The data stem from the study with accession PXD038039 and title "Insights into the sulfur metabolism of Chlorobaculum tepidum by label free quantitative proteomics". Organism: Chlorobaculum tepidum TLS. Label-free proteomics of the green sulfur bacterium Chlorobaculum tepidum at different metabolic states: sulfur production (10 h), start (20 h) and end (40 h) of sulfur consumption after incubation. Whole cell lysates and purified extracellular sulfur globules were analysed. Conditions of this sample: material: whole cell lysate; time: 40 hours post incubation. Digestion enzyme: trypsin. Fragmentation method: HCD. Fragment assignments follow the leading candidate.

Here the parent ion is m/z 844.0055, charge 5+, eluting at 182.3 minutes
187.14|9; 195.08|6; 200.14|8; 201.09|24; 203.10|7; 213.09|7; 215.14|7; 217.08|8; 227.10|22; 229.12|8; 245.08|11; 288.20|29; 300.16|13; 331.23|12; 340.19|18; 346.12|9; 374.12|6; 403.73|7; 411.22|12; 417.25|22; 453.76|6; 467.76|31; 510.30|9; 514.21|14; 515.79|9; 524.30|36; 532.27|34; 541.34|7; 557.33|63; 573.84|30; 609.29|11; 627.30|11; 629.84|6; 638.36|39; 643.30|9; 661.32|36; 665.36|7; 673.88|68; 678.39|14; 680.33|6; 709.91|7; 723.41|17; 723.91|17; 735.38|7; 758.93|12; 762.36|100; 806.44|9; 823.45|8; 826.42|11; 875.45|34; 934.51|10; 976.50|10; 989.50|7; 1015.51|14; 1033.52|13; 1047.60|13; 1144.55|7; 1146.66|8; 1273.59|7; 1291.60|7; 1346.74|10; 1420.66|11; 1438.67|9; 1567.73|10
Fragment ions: int(TL-CO) at 187.14; b2 at 200.14; int(AE) at 201.09; int(TL) at 215.14; int(TD) at 217.08; int(EV) at 229.12; int(DE) at 245.08; y2 at 288.20; int(AEV) at 300.16; int(ETD) at 346.12; int(DEE) at 374.12; b7++ at 403.73; b4-NH3 at 411.22; y3 at 417.25; b8++ at 467.76; b9-NH3++ at 515.79; b9++ at 524.30; y4 at 532.27; b5 at 541.34; b10++ at 573.84; b11-NH3++ at 629.84; b11++ at 638.36; y5-H2O at 643.30; y5 at 661.32; b12-NH3++ at 665.36; b12++ at 673.88; b6 at 678.39; b13++ at 723.41; b13++ 13C at 723.91; b14++ at 758.93; y6 at 762.36; b7 at 806.44; b15++ at 823.45; y7 at 875.45; b8 at 934.51; y8 at 976.50; y9-H2O at 1015.51; y9 at 1033.52; b9 at 1047.60; y10-H2O at 1144.55; b10 at 1146.66; y11-H2O at 1273.59; y11 at 1291.60; b12 at 1346.74; y12-H2O at 1420.66; y12 at 1438.67; y13-H2O at 1567.73
Peptide: KAEVLHQQLVEAVAETDEELM(ox)NHFFEEGTLTEDELR (prob. 0.99)
Molecular formula: C182H283N47O66S
Calculated monoisotopic mass: 4214.9954 Da
Cleavages seen: 22 of 35
Protein: Elongation factor G (fusA-2, Q8KG26)
Residues: 205-240
Order taken from the database: K1-A2, E3-L5, T16-F24, L35-R36